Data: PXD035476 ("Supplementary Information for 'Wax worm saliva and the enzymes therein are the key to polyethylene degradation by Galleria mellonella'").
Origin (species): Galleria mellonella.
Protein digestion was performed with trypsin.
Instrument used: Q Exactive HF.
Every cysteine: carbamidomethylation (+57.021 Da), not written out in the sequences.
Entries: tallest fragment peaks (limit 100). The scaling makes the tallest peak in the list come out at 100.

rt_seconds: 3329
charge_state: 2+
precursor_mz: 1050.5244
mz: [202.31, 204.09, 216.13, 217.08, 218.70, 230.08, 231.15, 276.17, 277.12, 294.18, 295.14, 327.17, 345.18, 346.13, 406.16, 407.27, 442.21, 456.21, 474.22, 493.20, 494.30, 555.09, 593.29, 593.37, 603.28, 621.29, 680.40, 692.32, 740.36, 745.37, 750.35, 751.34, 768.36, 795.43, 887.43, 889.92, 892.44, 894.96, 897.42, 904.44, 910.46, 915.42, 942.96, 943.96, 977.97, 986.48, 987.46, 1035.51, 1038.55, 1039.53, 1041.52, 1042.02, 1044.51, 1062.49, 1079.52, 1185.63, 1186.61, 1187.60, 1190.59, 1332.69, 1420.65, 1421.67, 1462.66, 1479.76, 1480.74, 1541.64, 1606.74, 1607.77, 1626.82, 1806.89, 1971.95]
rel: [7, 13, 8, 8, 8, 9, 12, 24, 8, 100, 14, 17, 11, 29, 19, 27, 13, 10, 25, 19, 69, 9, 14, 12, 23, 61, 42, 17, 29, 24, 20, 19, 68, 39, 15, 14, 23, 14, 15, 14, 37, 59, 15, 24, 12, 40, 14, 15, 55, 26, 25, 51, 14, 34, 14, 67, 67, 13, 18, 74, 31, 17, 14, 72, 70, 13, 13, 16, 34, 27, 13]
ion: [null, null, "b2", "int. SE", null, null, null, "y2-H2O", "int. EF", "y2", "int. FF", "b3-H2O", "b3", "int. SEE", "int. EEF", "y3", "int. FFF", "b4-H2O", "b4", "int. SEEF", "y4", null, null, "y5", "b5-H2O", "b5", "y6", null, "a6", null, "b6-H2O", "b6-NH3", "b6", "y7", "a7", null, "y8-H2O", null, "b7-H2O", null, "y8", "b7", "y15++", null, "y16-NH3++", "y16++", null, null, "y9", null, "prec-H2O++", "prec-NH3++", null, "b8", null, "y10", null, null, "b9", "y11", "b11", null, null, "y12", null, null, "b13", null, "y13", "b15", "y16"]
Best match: KSEEFFFFKDDSVSLFK - 99%
Formula: C101H142N20O29; Mass error: +4.3 ppm; Intensity explained: 75%; Source protein: Arylphorin (LOC113516268, Q24995); Protein's organism: Galleria mellonella; Measured neutral mass: 2099.034 Da